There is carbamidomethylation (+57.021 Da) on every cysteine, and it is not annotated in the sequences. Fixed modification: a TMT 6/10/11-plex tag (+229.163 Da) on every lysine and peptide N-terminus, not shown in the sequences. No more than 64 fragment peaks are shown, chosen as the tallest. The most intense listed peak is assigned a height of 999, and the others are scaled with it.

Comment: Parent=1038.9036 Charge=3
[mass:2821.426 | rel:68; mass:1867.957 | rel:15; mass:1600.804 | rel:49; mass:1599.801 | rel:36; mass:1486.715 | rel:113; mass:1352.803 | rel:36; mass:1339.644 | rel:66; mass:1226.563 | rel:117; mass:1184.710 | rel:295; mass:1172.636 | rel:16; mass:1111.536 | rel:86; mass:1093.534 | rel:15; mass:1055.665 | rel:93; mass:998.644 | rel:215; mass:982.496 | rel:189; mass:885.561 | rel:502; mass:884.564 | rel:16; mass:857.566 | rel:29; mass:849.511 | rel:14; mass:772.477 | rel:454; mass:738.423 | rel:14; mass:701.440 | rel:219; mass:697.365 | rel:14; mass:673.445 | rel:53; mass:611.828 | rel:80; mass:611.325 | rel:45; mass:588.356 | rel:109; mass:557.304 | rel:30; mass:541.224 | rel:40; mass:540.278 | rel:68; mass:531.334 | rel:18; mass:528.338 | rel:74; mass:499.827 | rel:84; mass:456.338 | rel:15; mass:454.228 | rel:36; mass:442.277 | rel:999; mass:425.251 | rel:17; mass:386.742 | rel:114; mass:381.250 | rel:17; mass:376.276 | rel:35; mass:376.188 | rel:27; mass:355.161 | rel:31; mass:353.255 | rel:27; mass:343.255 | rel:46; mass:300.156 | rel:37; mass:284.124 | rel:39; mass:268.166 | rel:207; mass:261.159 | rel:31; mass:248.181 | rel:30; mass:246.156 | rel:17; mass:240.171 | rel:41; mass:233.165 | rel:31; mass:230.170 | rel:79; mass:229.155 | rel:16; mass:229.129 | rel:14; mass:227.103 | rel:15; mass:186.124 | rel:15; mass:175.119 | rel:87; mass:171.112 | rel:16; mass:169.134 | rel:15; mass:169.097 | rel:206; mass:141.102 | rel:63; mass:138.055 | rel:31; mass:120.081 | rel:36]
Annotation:
* 120.081 = Imm-F
* 141.102 = int(PA-CO)
* 169.097 = int(PA)
* 171.112 = int(GI)
* 175.119 = y1+
* 227.103 = int(EP)
* 229.129 = y2-NH3+
* 230.170 = cleaved tag
* 233.165 = int(IF-CO)
* 246.156 = y2+
* 261.159 = int(IF)
* 268.166 = int(PAV)
* 284.124 = int(GEP)
* 300.156 = int(IGE)
* 343.255 = b1+
* 355.161 = int(GEPA)
* 376.188 = int(FLD)
* 381.250 = int(PAVI)
* 425.251 = y4-NH3+
* 442.277 = y4+
* 531.334 = b3+
* 540.278 = y5-NH3+
* 557.304 = y5+
* 588.356 = b4+
* 673.445 = a5+
* 697.365 = y7-CH4SO+
* 701.440 = b5+
* 772.477 = b6+
* 857.566 = a7+
* 885.561 = b7+
* 982.496 = y10-CH4SO+
* 998.644 = b8+
* 1055.665 = b9+
* 1111.536 = y11-CH4SO+
* 1184.710 = b10+
* 1226.563 = y12-CH4SO+
* 1339.644 = y13-CH4SO+
* 1352.803 = b12+
* 1486.715 = y14-CH4SO+
* 1599.801 = y15-CH4SO+
* 1600.804 = y15-CH4SO+ isotope
ID: LSTGIALIGEPAVIFLDEPSTGM[Oxidation]DPVAR, probability 70%; alternatively LSTGIALIGEPAVIFLDEP[Oxidation]STGMDPVAR, probability 15%
Too few site-determining ions to place the modification firmly.
Protein match: Phospholipid-transporting ATPase ABCA3 (ABCA3, Q99758)
Residues: 1523-1550
Taxon: Homo sapiens
Neutral mass: 3113.689 Da

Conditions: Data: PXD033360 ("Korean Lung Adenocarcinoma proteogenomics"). The sample was prepared from Homo sapiens. Conditions of this sample: material: lung tissue; clinical group: never-smoker lung adenocarcinoma without EGFR or ALK alteration; extract: tryptic peptides, high-pH reversed-phase fraction, global proteome; fraction: 9. The enzyme used for digestion was trypsin. Fragmentation: HCD; instrument: Q Exactive.